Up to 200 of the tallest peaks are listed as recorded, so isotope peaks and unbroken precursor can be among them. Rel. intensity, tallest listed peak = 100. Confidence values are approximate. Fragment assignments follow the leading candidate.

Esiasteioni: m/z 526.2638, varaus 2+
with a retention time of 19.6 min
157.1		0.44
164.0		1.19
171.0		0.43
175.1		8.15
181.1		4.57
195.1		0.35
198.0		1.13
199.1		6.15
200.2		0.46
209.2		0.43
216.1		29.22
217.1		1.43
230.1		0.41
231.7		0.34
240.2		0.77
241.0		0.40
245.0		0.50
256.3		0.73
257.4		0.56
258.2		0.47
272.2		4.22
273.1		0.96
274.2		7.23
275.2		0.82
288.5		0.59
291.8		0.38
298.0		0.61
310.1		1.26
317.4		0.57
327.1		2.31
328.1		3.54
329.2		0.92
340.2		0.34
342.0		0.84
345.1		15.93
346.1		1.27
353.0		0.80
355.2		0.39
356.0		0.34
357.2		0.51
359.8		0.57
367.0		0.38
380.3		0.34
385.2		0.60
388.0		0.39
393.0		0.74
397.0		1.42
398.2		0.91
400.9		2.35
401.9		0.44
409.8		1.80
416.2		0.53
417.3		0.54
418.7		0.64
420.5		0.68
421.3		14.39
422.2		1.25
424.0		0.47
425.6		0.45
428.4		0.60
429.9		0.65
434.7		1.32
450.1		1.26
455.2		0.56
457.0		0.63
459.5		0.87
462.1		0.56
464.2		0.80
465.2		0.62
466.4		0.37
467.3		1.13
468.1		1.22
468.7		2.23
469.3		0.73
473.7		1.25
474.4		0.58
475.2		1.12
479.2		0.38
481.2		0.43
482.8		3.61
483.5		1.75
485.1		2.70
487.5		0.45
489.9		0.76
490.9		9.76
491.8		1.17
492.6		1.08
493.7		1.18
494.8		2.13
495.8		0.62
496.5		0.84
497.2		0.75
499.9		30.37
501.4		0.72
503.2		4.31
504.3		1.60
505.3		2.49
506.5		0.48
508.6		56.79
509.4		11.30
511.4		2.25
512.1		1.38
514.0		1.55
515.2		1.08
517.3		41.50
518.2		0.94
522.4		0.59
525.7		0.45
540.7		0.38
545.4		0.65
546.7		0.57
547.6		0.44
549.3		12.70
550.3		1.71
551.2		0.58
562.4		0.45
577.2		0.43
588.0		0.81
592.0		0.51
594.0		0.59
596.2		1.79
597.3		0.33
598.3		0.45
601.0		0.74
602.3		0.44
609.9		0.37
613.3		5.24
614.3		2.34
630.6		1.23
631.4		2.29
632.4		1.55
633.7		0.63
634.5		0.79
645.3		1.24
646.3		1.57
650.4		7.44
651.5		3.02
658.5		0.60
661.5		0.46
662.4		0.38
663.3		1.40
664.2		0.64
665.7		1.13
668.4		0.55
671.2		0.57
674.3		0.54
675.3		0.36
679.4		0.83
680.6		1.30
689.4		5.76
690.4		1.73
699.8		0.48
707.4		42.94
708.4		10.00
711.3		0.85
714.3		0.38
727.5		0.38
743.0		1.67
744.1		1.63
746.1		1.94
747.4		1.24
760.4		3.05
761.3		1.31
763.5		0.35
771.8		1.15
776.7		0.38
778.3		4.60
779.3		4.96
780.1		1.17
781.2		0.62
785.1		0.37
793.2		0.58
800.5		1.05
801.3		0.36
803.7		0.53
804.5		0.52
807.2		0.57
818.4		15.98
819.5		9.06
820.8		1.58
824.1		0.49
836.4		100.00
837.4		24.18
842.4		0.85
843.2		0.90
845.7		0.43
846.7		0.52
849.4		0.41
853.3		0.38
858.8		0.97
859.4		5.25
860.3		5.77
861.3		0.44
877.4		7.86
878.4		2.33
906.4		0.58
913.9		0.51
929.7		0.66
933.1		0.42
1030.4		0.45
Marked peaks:
- y1, 175.1
- y2, 274.2
- y3, 421.3
- y4, 549.3
- y5, 650.4
- y6, 707.4
- y7, 836.4
- y8²⁺, 482.8
- b2, 216.1
- b3, 345.1
- b5, 503.2
- b6, 631.4
- b7, 778.3
- b8, 877.4
- y6-H2O, 689.4
- y7-H2O, 818.4
- b2-NH3, 199.1
- b3-H2O, 327.1
- b3-NH3, 328.1
- b6-H2O, 613.3
- b7-H2O, 760.4
- b8-H2O, 859.4
- b8-NH3, 860.3
- precursor-H2O²⁺, 517.3
- y3+i, 422.2
- b5+i, 504.3
- y4+i, 550.3
- y5+i, 651.5
- y6-H2O+i, 690.4
- y6+i, 708.4
- b7-H2O+i, 761.3
- y7-H2O+i, 819.5
- y7+i, 837.4
- b8-NH3+i, 861.3
- b8+i, 878.4
Rank 1: SQEGTQFVR
ID confidence: near certain
PTMs: none | Precursor error: +3.4 ppm | Share of listed intensity explained: 62% | Backbone bonds with an ion: 8 of 8 | From protein: Eukaryotic peptide chain release factor subunit 1 (ERF1, Q9NAX8) | Measured neutral mass: 1050.513 Da

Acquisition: This sample is of Trypanosoma brucei origin. Sample conditions: material: cell lysate; treatment: affinity pull-down with TbUMSBP2 bait; extract: high-salt eluate, SDS-PAGE gel band, tryptic digest. Protein cleavage by trypsin. Spectra were acquired by CID fragmentation; the instrument was LTQ Orbitrap. The fragment scans are low resolution (about ±0.5 m/z).